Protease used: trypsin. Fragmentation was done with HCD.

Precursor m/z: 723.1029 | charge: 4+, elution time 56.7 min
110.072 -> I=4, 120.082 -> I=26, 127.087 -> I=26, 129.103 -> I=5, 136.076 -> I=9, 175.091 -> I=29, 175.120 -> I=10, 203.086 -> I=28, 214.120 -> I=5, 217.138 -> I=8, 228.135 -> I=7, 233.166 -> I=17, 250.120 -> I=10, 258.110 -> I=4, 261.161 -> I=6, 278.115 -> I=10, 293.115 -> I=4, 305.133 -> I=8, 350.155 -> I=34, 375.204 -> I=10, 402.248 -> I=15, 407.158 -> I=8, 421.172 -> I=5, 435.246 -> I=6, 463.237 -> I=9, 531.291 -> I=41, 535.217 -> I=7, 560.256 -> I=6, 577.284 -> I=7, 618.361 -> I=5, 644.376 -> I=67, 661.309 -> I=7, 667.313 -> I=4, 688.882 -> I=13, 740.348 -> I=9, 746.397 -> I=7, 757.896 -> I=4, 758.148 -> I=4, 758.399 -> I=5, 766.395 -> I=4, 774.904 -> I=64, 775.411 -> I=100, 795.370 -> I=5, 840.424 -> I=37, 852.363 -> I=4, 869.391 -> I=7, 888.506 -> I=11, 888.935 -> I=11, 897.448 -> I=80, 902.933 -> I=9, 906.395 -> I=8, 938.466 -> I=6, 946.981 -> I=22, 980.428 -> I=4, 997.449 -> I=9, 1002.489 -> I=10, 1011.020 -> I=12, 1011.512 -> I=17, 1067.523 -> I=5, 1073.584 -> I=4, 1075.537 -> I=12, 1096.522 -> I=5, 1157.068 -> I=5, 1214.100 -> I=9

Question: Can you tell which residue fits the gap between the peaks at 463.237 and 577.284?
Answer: Gap: 114.047 | Match: asparagine (N) | Residue mass: 114.043

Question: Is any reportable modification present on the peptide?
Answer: No, none to report.

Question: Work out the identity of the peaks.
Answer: {"y1 +R": 175.120, "y3 +NL": 402.248, "y4 +E": 531.291, "y5 +I": 644.376, "y6 +M": 775.411, "y7 +I": 888.506, "y9 +GQ": 1073.584, "y11^2 +RF": 688.882, "y12^2 +D": 746.397, "y13^2 +G": 774.904, "y14^2 +M": 840.424, "y15^2 +N": 897.448, "y16^2 +V": 946.981, "y17^2 +Q": 1011.020, "y18^2 +E": 1075.537, "y19^2 +Y": 1157.068, "y20^2 +N": 1214.100, "b2 +AM": 203.086, "b3 +F": 350.155, "b4 +I": 463.237, "b5 +N": 577.284, "b6 +Y": 740.348, "b7 +E": 869.391, "b8 +Q": 997.449, "b9 +V": 1096.522, "y6-NH3": 758.399, "y13-NH3^2": 766.395, "y15-NH3^2": 888.935, "y16-NH3^2": 938.466, "y17-NH3^2": 1002.489, "b5-NH3": 560.256, "b7-NH3": 852.363, "b8-NH3": 980.428, "a2": 175.091, "a4": 435.246, "int. VN": 214.120, "int. IN": 228.135, "int. FI-CO": 233.166, "int. NY-CO": 250.120, "int. EQ": 258.110, "int. FI": 261.161, "int. NY": 278.115, "int. YE": 293.115, "int. FIN": 375.204, "int. NYE": 407.158, "int. YEQ": 421.172, "int. NYEQ": 535.217, "Imm-F": 120.082, "Imm-Y": 136.076}

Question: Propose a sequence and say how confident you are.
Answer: AMFINYEQVNMGDRFGQIMIENLR
How sure: 0.99
Also possible: none close

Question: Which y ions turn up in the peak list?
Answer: y1, y3, y4, y5, y6, y7, y9, y11, y12, y13, y14, y15, y16, y17, y18, y19 and y20.

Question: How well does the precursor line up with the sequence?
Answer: With a calculated m/z of 723.1016, the error comes to +1.8 ppm.

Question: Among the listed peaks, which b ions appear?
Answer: b2, b3, b4, b5, b6, b7, b8 and b9.

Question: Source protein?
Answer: Leucine carboxyl methyltransferase 1 (LCMT1, Q9UIC8), residues 223 to 246.